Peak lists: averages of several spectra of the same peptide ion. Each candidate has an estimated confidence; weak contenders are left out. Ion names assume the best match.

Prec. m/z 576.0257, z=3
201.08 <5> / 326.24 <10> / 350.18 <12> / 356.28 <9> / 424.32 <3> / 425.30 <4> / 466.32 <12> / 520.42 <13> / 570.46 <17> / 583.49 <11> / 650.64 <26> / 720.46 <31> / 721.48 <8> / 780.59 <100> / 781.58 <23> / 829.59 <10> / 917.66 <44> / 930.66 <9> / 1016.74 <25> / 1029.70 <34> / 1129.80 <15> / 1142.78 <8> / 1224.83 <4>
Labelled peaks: y5 (570.46) | y7 (780.59) | y8 (917.66) | y9 (1016.74) | y10 (1129.80) | y12^2 (650.64) | b3 (356.28) | y11-H2O (1224.83) | b5-H2O (466.32) | y7 M+1 (781.58)
Hits:
1. LLEAGLLVHPLVPLNK (0.90)
Modified residues: none | Theoretical neutral mass: 1725.0553 Da | Explained intensity: 63% | Cleavages seen: 7 of 15

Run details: The sample was obtained from Zea mays. Acquired with HCD fragmentation. Fragment m/z values are accurate only to about 0.5.